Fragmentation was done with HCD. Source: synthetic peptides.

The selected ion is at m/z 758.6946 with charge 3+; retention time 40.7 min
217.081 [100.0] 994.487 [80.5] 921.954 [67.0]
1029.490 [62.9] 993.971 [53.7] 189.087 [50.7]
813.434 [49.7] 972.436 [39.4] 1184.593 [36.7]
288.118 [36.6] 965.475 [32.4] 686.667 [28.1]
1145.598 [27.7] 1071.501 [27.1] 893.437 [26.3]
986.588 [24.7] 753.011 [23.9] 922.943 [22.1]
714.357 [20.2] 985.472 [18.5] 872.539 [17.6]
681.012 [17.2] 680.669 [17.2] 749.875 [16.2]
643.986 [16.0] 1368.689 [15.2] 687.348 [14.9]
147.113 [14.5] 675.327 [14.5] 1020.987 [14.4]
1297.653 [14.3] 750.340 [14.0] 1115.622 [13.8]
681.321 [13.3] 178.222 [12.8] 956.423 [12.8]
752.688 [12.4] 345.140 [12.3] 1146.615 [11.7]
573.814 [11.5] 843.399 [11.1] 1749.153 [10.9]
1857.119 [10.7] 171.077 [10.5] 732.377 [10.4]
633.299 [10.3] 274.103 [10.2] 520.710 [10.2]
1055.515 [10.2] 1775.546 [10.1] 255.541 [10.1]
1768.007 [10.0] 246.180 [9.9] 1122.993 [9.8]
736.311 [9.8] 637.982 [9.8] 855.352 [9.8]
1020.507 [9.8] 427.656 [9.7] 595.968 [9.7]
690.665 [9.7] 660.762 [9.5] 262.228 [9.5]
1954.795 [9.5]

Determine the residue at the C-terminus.
It is lysine (K).

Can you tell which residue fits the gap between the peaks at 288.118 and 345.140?
The gap is 57.022, which matches glycine (G), residue mass 57.021.

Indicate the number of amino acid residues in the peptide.
23 residues in total.

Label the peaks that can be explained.
- 147.113: y1
- 714.357: y7
- 843.399: y8
- 972.436: y9
- 1071.501: y10
- 1184.593: y11
- 1297.653: y12
- 1368.689: y13
- 813.434: y16 2+
- 893.437: y17 2+
- 921.954: y18 2+
- 965.475: y19 2+
- 993.971: y20 2+
- 1029.490: y21 2+
- 686.667: y21 3+
- 217.081: b2
- 288.118: b3
- 345.140: b4
- 985.472: y20-NH3 2+
- 1020.507: y21-H2O 2+
- 1020.987: y21-NH3 2+
- 189.087: a2
- 752.688: parent-H2O 3+
- 753.011: parent-NH3 3+

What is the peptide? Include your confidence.
SEAGSGC(cam)GSLAILVEEGTNHSAK [99%]